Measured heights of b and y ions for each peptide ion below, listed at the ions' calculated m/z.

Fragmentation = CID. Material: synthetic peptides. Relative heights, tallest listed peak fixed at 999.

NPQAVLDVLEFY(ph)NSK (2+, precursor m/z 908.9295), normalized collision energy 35
[340.162, 50] = b3
[348.188, 150] = y3
[411.199, 200] = b4
[510.267, 330] = b5
[540.244, 30] = y8(2+)
[591.217, 420] = y4
[597.758, 50] = y9(2+)
[623.351, 290] = b6
[654.300, 90] = y10(2+)
[703.834, 50] = y11(2+)
[738.378, 769] = b7
[739.352, 180] = y12(2+)
[803.382, 350] = y13(2+)
[837.446, 529] = b8
[851.908, 559] = y14(2+)
[867.328, 699] = y6
[950.531, 539] = b9
[980.412, 759] = y7
[1079.481, 509] = y8
[1194.508, 999] = y9
[1226.642, 280] = b11
[1307.592, 899] = y10
[1406.660, 470] = y11
[1469.671, 170] = b12
[1477.697, 260] = y12
[1583.714, 70] = b13
[1605.756, 30] = y13
[1670.746, 130] = b14

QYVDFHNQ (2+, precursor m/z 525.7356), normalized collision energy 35
[261.119, 90] = y2
[292.129, 110] = b2
[330.640, 10] = y5(2+)
[380.175, 310] = y6(2+)
[391.198, 70] = b3
[395.680, 40] = b6(2+)
[398.178, 330] = y3
[452.701, 100] = b7(2+)
[461.706, 40] = y7(2+)
[506.225, 60] = b4
[545.247, 559] = y4
[660.274, 999] = y5
[759.342, 280] = y6
[790.352, 20] = b6
[904.395, 40] = b7
[922.405, 10] = y7

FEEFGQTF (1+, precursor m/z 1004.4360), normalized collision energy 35
[395.193, 50] = y3
[406.161, 160] = b3
[452.214, 40] = y4
[553.229, 160] = b4
[599.282, 290] = y5
[610.251, 120] = b5
[728.325, 270] = y6
[738.309, 759] = b6
[839.357, 999] = b7
[857.368, 70] = y7

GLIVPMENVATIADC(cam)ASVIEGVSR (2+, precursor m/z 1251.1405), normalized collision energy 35
[383.265, 20] = b4
[418.241, 90] = y4
[480.318, 10] = b5
[547.283, 120] = y5
[611.359, 20] = b6
[660.367, 270] = y6
[739.369, 10] = y14(2+)
[740.401, 30] = b7
[759.436, 80] = y7
[824.422, 10] = y16(2+)
[846.468, 170] = y8
[854.444, 30] = b8
[881.444, 30] = y17(2+)
[917.505, 90] = y9
[953.512, 100] = b9
[1024.550, 100] = b10
[1060.012, 939] = y20(2+)
[1077.536, 320] = y10
[1109.546, 320] = y21(2+)
[1125.597, 80] = b11
[1166.088, 20] = y22(2+)
[1192.563, 400] = y11
[1222.630, 80] = y23(2+)
[1238.681, 90] = b12
[1263.600, 999] = y12
[1309.718, 60] = b13
[1376.684, 270] = y13
[1424.745, 50] = b14
[1477.732, 350] = y14
[1548.769, 470] = y15
[1584.776, 20] = b15
[1647.837, 90] = y16
[1655.813, 30] = b16
[1742.845, 20] = b17
[1761.880, 100] = y17
[1841.914, 60] = b18
[1890.923, 30] = y18
[1954.998, 30] = b19

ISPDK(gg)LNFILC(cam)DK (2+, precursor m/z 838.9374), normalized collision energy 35
[422.170, 30] = y3
[455.229, 20] = y7(2+)
[535.254, 50] = y4
[632.840, 30] = y9(2+)
[648.339, 20] = y5
[655.341, 10] = b5
[738.879, 999] = y11(2+)
[768.425, 20] = b6
[782.395, 110] = y12(2+)
[795.407, 20] = y6
[909.450, 50] = y7
[1022.534, 30] = y8
[1029.536, 10] = b8
[1142.620, 20] = b9
[1255.704, 20] = b10
[1264.672, 10] = y9

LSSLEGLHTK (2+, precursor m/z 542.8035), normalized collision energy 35
[201.123, 180] = b2
[248.160, 200] = y2
[288.155, 60] = b3
[342.687, 10] = y6(2+)
[385.219, 230] = y3
[399.229, 90] = y7(2+)
[401.239, 50] = b4
[419.227, 10] = b8(2+)
[442.745, 999] = y8(2+)
[469.751, 10] = b9(2+)
[486.261, 809] = y9(2+)
[498.303, 110] = y4
[530.282, 110] = b5
[555.325, 749] = y5
[587.304, 30] = b6
[684.367, 849] = y6
[700.388, 50] = b7
[797.452, 320] = y7
[837.446, 310] = b8
[884.484, 789] = y8
[938.494, 130] = b9
[971.516, 190] = y9

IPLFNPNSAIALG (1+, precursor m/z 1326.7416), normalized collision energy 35
[585.340, 70] = b5
[682.392, 20] = b6
[742.409, 190] = y8
[796.435, 60] = b7
[856.452, 70] = y9
[883.467, 80] = b8
[954.504, 450] = b9
[1067.588, 809] = b10
[1116.605, 20] = y11
[1138.625, 959] = b11
[1213.658, 70] = y12
[1251.710, 999] = b12

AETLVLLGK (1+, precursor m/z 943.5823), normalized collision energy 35
[302.135, 60] = b3
[317.218, 180] = y3
[415.219, 130] = b4
[430.302, 649] = y4
[514.287, 390] = b5
[529.371, 240] = y5
[627.371, 999] = b6
[642.455, 130] = y6
[740.455, 430] = b7
[743.503, 410] = y7
[797.477, 210] = b8
[872.545, 10] = y8

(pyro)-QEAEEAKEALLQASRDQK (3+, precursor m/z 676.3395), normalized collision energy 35
[241.082, 10] = b2
[275.171, 50] = y2
[312.119, 20] = b3
[441.162, 20] = b4
[473.259, 20] = y8(2+)
[529.801, 20] = y9(2+)
[541.754, 10] = b10(2+)
[546.299, 10] = y4
[565.320, 20] = y10(2+)
[570.204, 30] = b5
[629.841, 40] = y11(2+)
[633.331, 60] = y5
[641.241, 20] = b6
[693.889, 40] = y12(2+)
[704.369, 110] = y6
[729.407, 140] = y13(2+)
[793.928, 110] = y14(2+)
[819.410, 20] = b15(2+)
[832.427, 100] = y7
[858.450, 30] = y15(2+)
[876.924, 999] = b16(2+)
[893.968, 20] = y16(2+)
[898.379, 30] = b8
[940.953, 50] = b17(2+)
[945.511, 30] = y8
[969.416, 60] = b9
[1082.500, 50] = b10
[1195.584, 10] = b11

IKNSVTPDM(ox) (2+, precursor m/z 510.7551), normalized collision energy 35
[166.053, 30] = y1
[242.186, 30] = b2
[281.080, 30] = y2
[356.229, 10] = b3
[378.133, 689] = y3
[428.232, 20] = b8(2+)
[443.261, 20] = b4
[479.181, 999] = y4
[542.330, 689] = b5
[578.249, 20] = y5
[643.377, 609] = b6
[665.281, 10] = y6
[779.324, 90] = y7
[855.457, 70] = b8
[907.419, 20] = y8

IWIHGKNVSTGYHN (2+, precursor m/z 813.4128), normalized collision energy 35
[270.120, 64] = y2
[300.171, 97] = b2
[413.255, 32] = b3
[425.240, 32] = b7(2+)
[433.183, 32] = y3
[490.204, 97] = y4
[538.760, 48] = y10(2+)
[550.314, 193] = b4
[568.814, 32] = b10(2+)
[591.252, 113] = y5
[597.325, 64] = b11(2+)
[607.335, 387] = b5
[663.831, 451] = y12(2+)
[678.284, 226] = y6
[735.430, 161] = b6
[747.386, 999] = b13(2+)
[756.871, 435] = y13(2+)
[777.353, 242] = y7
[891.396, 129] = y8
[948.541, 177] = b8
[1019.490, 97] = y9
[1035.573, 113] = b9
[1076.512, 387] = y10
[1136.621, 81] = b10
[1193.643, 16] = b11
[1213.571, 193] = y11
[1326.655, 64] = y12
[1356.706, 242] = b12

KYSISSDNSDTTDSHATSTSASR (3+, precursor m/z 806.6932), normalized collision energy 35
[261.138, 60] = y5(2+)
[262.151, 30] = y2
[292.166, 60] = b2
[333.188, 30] = y3
[333.676, 10] = b6(2+)
[379.198, 20] = b3
[420.220, 70] = y4
[459.225, 130] = y9(2+)
[491.727, 20] = b9(2+)
[492.282, 70] = b4
[502.741, 290] = y10(2+)
[521.268, 80] = y5
[549.241, 20] = b10(2+)
[560.255, 50] = y11(2+)
[579.314, 50] = b5
[599.765, 30] = b11(2+)
[608.300, 290] = y6
[610.779, 70] = y12(2+)
[650.289, 20] = b12(2+)
[661.303, 519] = y13(2+)
[666.346, 40] = b6
[709.348, 709] = y7
[718.816, 110] = y14(2+)
[751.318, 20] = b14(2+)
[762.332, 150] = y15(2+)
[780.385, 769] = y8
[781.373, 420] = b7
[819.354, 250] = y16(2+)
[819.848, 180] = b15(2+)
[855.366, 290] = b16(2+)
[876.867, 130] = y17(2+)
[895.416, 30] = b8
[905.890, 170] = b17(2+)
[917.444, 140] = y9
[920.383, 300] = y18(2+)
[949.406, 40] = b18(2+)
[963.899, 999] = y19(2+)
[982.448, 30] = b9
[999.930, 20] = b19(2+)
[1004.476, 170] = y10
[1020.441, 200] = y20(2+)
[1043.446, 30] = b20(2+)
[1063.957, 819] = y21(2+)
[1097.475, 300] = b10
[1119.503, 110] = y11
[1122.480, 40] = b22(2+)
[1145.489, 769] = y22(2+)
[1198.522, 30] = b11
[1220.550, 50] = y12
[1299.570, 20] = b12
[1321.598, 60] = y13
[1414.597, 150] = b13
[1436.625, 20] = y14
[1501.629, 80] = b14

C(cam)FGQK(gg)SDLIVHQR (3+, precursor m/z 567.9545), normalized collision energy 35
[175.119, 30] = y1
[220.622, 60] = y3(2+)
[270.156, 110] = y4(2+)
[303.178, 120] = y2
[308.106, 90] = b2
[326.698, 60] = y5(2+)
[365.128, 60] = b3
[383.240, 320] = y6(2+)
[411.682, 20] = b6(2+)
[440.236, 430] = y3
[440.754, 160] = y7(2+)
[469.195, 70] = b7(2+)
[484.270, 220] = y8(2+)
[493.186, 70] = b4
[525.737, 110] = b8(2+)
[539.305, 689] = y4
[582.279, 30] = b9(2+)
[605.339, 250] = y9(2+)
[631.814, 20] = b10(2+)
[652.389, 210] = y5
[669.368, 80] = y10(2+)
[697.879, 999] = y11(2+)
[700.343, 100] = b11(2+)
[735.324, 40] = b5
[764.372, 50] = b12(2+)
[765.473, 60] = y6
[771.413, 70] = y12(2+)
[822.356, 20] = b6
[880.500, 30] = y7
[937.383, 70] = b7
[967.532, 20] = y8
[1050.467, 40] = b8
[1163.551, 20] = b9

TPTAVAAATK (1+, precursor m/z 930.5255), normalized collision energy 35
[390.235, 466] = y4
[461.272, 910] = y5
[470.261, 266] = b5
[541.298, 488] = b6
[560.340, 333] = y6
[612.335, 866] = b7
[631.377, 333] = y7
[683.372, 999] = b8
[732.425, 333] = y8
[784.420, 999] = b9
[829.478, 200] = y9